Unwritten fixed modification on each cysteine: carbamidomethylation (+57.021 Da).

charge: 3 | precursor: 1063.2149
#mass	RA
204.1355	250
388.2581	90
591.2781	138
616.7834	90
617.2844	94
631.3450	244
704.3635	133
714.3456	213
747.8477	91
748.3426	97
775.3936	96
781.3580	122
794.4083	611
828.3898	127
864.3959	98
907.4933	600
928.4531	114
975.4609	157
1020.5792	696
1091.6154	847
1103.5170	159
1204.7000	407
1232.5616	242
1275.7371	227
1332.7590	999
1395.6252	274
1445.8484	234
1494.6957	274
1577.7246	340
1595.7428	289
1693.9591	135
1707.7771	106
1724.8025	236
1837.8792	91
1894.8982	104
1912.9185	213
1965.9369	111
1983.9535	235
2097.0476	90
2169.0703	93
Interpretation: NKDQEVNFQEYVTFLGALALIYNEALKG [99%]
Protein: Protein S100-A6 (S100A6, P06703)
Residues: 63-90
Species: Homo sapiens
Neutral mass: 3186.623 Da
Order not shown by the fragments: N1-V6, N23-E24, A25-L26, K27-G28
Annotation: 1332.7590 (y13) | 1091.6154 (y10) | 1020.5792 (y9) | 794.4083 (y7) | 907.4933 (y8) | 1204.7000 (y11) | 1577.7246 (b13-H2O) | 1595.7428 (b13) | 1395.6252 (b11) | 1494.6957 (b12) | 204.1355 (y2) | 631.3450 (y6) | 1232.5616 (b10) | 1724.8025 (b14-H2O) | 1983.9535 (b17) | 1445.8484 (y14) | 1275.7371 (y12) | 714.3456 (b6) | 1912.9185 (b16) | 1103.5170 (b9) | 975.4609 (b8) | 1693.9591 (y16) | 828.3898 (b7) | 928.4531 (b15^2+) | 1965.9369 (b17-H2O) | 1894.8982 (b16-H2O) | 748.3426 (b12^2+ isotope) | 617.2844 (b10^2+ isotope) | 747.8477 (b12^2+) | 1837.8792 (b15-H2O) | 388.2581 (y4) | 616.7834 (b10^2+) | 2097.0476 (b18)

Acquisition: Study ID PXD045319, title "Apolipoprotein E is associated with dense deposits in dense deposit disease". Source organism: Homo sapiens. The sample: material: laser-microdissected glomeruli (FFPE kidney biopsy); clinical group: C3 glomerulonephritis. For digestion, trypsin was used.